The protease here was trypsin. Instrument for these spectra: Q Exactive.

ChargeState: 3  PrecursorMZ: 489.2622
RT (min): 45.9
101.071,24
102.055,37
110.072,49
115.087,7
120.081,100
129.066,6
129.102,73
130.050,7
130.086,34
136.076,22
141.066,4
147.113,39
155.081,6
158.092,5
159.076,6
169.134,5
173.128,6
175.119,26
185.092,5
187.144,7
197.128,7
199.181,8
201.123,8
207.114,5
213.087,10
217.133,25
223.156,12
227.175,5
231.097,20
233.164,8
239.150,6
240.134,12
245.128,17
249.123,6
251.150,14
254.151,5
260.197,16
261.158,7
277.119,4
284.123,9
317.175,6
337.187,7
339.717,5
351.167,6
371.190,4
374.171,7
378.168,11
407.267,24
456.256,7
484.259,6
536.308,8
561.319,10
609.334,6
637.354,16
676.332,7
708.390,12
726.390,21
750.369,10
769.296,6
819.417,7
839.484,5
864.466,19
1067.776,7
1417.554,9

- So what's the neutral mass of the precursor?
  Applying (m/z − 1.00728) × 3 yields 1464.765 Da.

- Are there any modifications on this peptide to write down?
  Nope.

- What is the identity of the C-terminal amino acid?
  Lysine, i.e. K.

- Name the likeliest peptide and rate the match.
  QKPFEQATEFLK
Certainty: 0.99

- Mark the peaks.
  y1+ = 147.113; y2+ = 260.197; y3+ = 407.267; y4+ = 536.308; y5+ = 637.354; y6+ = 708.390; b4++ = 251.150; y1-H2O+ = 129.102; y1-NH3+ = 130.086; y7-NH3+ = 819.417; b2-H2O+ = 239.150; b2-NH3+ = 240.134; b3-NH3+ = 337.187; b4-NH3+ = 484.259; a1+ = 101.071; internal-PFE = 374.171; internal-TEF = 378.168; imm E = 102.055; imm F = 120.081

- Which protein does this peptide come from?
  DNA helicase RecQ (recQ, S6A2D8, Treponema pedis), residues 223 to 234.

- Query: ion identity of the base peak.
  The peak at m/z 120.081 comes from imm F, that is, the immonium ion of phenylalanine.

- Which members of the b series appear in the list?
  b4.

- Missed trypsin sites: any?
  It has none.